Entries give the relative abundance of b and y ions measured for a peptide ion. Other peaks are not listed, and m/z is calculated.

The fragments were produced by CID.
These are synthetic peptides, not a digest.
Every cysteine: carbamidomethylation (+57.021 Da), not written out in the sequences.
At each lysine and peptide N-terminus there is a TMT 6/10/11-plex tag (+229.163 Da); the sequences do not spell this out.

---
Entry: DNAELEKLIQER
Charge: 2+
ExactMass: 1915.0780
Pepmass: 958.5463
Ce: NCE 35
peakList:
  - mz: 345.197
    intensity: 0.07
    ann: "b1+"
  - mz: 432.220
    intensity: 0.05
    ann: "y3+"
  - mz: 459.240
    intensity: 0.06
    ann: "b2+"
  - mz: 508.327
    intensity: 0.04
    ann: "y6++"
  - mz: 530.277
    intensity: 0.06
    ann: "b3+"
  - mz: 545.304
    intensity: 0.04
    ann: "y4+"
  - mz: 629.390
    intensity: 0.13
    ann: "y8++"
  - mz: 658.388
    intensity: 0.07
    ann: "y5+"
  - mz: 659.320
    intensity: 0.20
    ann: "b4+"
  - mz: 686.398
    intensity: 0.12
    ann: "b8++"
  - mz: 693.911
    intensity: 0.01
    ann: "y9++"
  - mz: 729.430
    intensity: 0.06
    ann: "y10++"
  - mz: 742.940
    intensity: 0.12
    ann: "b9++"
  - mz: 772.404
    intensity: 0.07
    ann: "b5+"
  - mz: 786.451
    intensity: 1.00
    ann: "y11++"
  - mz: 806.969
    intensity: 0.09
    ann: "b10++"
  - mz: 871.490
    intensity: 0.22
    ann: "b11++"
  - mz: 901.446
    intensity: 0.18
    ann: "b6+"
  - mz: 1015.646
    intensity: 0.23
    ann: "y6+"
  - mz: 1144.689
    intensity: 0.09
    ann: "y7+"
  - mz: 1257.773
    intensity: 0.17
    ann: "y8+"
  - mz: 1258.704
    intensity: 0.16
    ann: "b7+"
  - mz: 1371.788
    intensity: 0.06
    ann: "b8+"
  - mz: 1386.815
    intensity: 0.05
    ann: "y9+"
  - mz: 1457.853
    intensity: 0.05
    ann: "y10+"
  - mz: 1484.872
    intensity: 0.05
    ann: "b9+"
  - mz: 1571.895
    intensity: 0.09
    ann: "y11+"
  - mz: 1612.931
    intensity: 0.03
    ann: "b10+"
  - mz: 1741.974
    intensity: 0.10
    ann: "b11+"

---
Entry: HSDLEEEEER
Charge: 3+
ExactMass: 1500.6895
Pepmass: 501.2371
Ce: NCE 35
peakList:
  - mz: 175.119
    intensity: 0.09
    ann: "y1+"
  - mz: 184.118
    intensity: 0.02
    ann: "b1++"
  - mz: 227.634
    intensity: 0.03
    ann: "b2++"
  - mz: 281.627
    intensity: 0.01
    ann: "y4++"
  - mz: 285.148
    intensity: 0.44
    ann: "b3++"
  - mz: 304.162
    intensity: 0.30
    ann: "y2+"
  - mz: 341.690
    intensity: 0.51
    ann: "b4++"
  - mz: 346.148
    intensity: 0.03
    ann: "y5++"
  - mz: 367.229
    intensity: 0.10
    ann: "b1+"
  - mz: 406.211
    intensity: 1.00
    ann: "b5++"
  - mz: 410.670
    intensity: 0.02
    ann: "y6++"
  - mz: 433.204
    intensity: 0.27
    ann: "y3+"
  - mz: 454.261
    intensity: 0.04
    ann: "b2+"
  - mz: 467.212
    intensity: 0.11
    ann: "y7++"
  - mz: 470.732
    intensity: 0.47
    ann: "b6++"
  - mz: 535.254
    intensity: 0.30
    ann: "b7++"
  - mz: 562.247
    intensity: 0.45
    ann: "y4+"
  - mz: 568.241
    intensity: 0.03
    ann: "y9++"
  - mz: 569.288
    intensity: 0.43
    ann: "b3+"
  - mz: 599.775
    intensity: 0.23
    ann: "b8++"
  - mz: 664.296
    intensity: 0.07
    ann: "b9++"
  - mz: 682.372
    intensity: 0.24
    ann: "b4+"
  - mz: 691.289
    intensity: 0.73
    ann: "y5+"
  - mz: 811.415
    intensity: 0.17
    ann: "b5+"
  - mz: 820.332
    intensity: 0.27
    ann: "y6+"
  - mz: 933.416
    intensity: 0.07
    ann: "y7+"
  - mz: 940.457
    intensity: 0.03
    ann: "b6+"

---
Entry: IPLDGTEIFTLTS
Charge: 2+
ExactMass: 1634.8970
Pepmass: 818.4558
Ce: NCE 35
peakList:
  - mz: 343.254
    intensity: 0.78
    ann: "b1+"
  - mz: 568.298
    intensity: 0.22
    ann: "y5+"
  - mz: 668.418
    intensity: 0.22
    ann: "b4+"
  - mz: 681.382
    intensity: 0.22
    ann: "y6+"
  - mz: 810.424
    intensity: 0.22
    ann: "y7+"
  - mz: 955.530
    intensity: 0.44
    ann: "b7+"
  - mz: 1068.614
    intensity: 0.78
    ann: "b8+"
  - mz: 1215.682
    intensity: 0.67
    ann: "b9+"
  - mz: 1293.657
    intensity: 1.00
    ann: "y12+"
  - mz: 1316.730
    intensity: 0.22
    ann: "b10+"
  - mz: 1429.814
    intensity: 0.11
    ann: "b11+"

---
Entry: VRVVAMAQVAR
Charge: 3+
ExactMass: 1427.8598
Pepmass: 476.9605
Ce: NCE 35
peakList:
  - mz: 175.119
    intensity: 0.16
    ann: "y1+"
  - mz: 243.174
    intensity: 0.13
    ann: "b2++"
  - mz: 246.156
    intensity: 0.03
    ann: "y2+"
  - mz: 292.708
    intensity: 0.04
    ann: "b3++"
  - mz: 329.239
    intensity: 0.03
    ann: "b1+"
  - mz: 338.184
    intensity: 0.01
    ann: "y6++"
  - mz: 342.242
    intensity: 0.05
    ann: "b4++"
  - mz: 345.224
    intensity: 0.08
    ann: "y3+"
  - mz: 377.760
    intensity: 0.07
    ann: "b5++"
  - mz: 423.237
    intensity: 0.02
    ann: "y8++"
  - mz: 443.281
    intensity: 0.17
    ann: "b6++"
  - mz: 478.799
    intensity: 0.01
    ann: "b7++"
  - mz: 485.340
    intensity: 0.01
    ann: "b2+"
  - mz: 542.829
    intensity: 1.00
    ann: "b8++"
  - mz: 544.320
    intensity: 0.37
    ann: "y5+"
  - mz: 550.821
    intensity: 0.02
    ann: "y10++"
  - mz: 584.408
    intensity: 0.05
    ann: "b3+"
  - mz: 592.363
    intensity: 0.48
    ann: "b9++"
  - mz: 627.881
    intensity: 0.35
    ann: "b10++"
  - mz: 675.361
    intensity: 0.16
    ann: "y6+"
  - mz: 683.477
    intensity: 0.02
    ann: "b4+"
  - mz: 746.398
    intensity: 0.14
    ann: "y7+"
  - mz: 754.514
    intensity: 0.03
    ann: "b5+"
  - mz: 845.466
    intensity: 0.04
    ann: "y8+"
  - mz: 885.554
    intensity: 0.02
    ann: "b6+"
  - mz: 944.535
    intensity: 0.04
    ann: "y9+"
  - mz: 956.591
    intensity: 0.04
    ann: "b7+"
  - mz: 1084.650
    intensity: 0.05
    ann: "b8+"